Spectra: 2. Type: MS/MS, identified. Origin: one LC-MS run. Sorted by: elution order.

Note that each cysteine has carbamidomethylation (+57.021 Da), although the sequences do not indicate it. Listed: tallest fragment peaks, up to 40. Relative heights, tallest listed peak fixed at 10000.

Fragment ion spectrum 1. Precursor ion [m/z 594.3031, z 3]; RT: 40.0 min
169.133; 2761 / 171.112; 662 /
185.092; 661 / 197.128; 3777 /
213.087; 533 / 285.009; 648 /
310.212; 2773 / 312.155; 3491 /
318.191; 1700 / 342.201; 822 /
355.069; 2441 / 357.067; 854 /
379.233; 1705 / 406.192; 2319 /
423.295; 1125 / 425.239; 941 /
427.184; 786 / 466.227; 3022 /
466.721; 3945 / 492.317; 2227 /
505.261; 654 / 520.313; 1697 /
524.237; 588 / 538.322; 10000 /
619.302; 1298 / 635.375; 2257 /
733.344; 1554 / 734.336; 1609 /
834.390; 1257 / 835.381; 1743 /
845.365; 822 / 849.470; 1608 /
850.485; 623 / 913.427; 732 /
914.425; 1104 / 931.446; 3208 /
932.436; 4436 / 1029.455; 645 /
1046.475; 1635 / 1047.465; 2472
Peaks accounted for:
a2: 169.133
int. DP-CO: 185.092
b2: 197.128
int. DP: 213.087
b3: 310.212
int. DPV: 312.155
int. ILD: 342.201
y4: 406.192
b4: 423.295
int. LDPV: 425.239
int. DPVD: 427.184
y9++: 466.721
y5: 505.261
b5-H2O: 520.313
y10++: 524.237
b5: 538.322
y6: 619.302
b6: 635.375
y7: 734.336
y8: 835.381
b8: 849.470
y9-H2O: 914.425
y9: 932.436
y10-H2O: 1029.455
y10: 1047.465
Best hit: PVILDPVDPTN(+0.98)NVSGDK
Posterior probability: 95%
Molecular formula: C77H125N19O29 | Explained intensity: 70%

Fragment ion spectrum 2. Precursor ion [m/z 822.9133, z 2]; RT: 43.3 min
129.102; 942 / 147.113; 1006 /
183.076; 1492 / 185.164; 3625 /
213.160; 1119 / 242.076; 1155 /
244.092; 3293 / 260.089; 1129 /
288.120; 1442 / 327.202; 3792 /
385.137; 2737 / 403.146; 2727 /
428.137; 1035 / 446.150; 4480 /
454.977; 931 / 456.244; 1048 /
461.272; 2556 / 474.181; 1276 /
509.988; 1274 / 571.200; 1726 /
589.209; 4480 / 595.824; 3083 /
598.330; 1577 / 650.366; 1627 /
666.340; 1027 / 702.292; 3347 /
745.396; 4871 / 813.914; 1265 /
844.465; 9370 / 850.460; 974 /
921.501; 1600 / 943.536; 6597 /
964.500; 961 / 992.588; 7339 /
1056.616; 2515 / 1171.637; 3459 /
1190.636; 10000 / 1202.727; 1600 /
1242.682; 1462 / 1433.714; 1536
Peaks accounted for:
y1-H2O: 129.102
y1: 147.113
b2-H2O: 183.076
int. LV-CO: 185.164
int. LV: 213.160
int. GSD-H2O: 242.076
int. GSD: 260.089
b3: 288.120
b4-H2O: 385.137
b4: 403.146
y4: 461.272
b5: 474.181
b6-H2O: 571.200
b6: 589.209
y5: 598.330
b7: 702.292
y6: 745.396
prec-H2O++: 813.914
y7: 844.465
y8: 943.536
y9: 1056.616
y10: 1171.637
y11: 1242.682
Best hit: (+42.01)-TGSDADLVVFHNSLK
Posterior probability: 99%
Molecular formula: C72H113N19O25 | Explained intensity: 58%

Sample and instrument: The sample derives from Homo sapiens. Digested with trypsin. How were the ions fragmented? By HCD.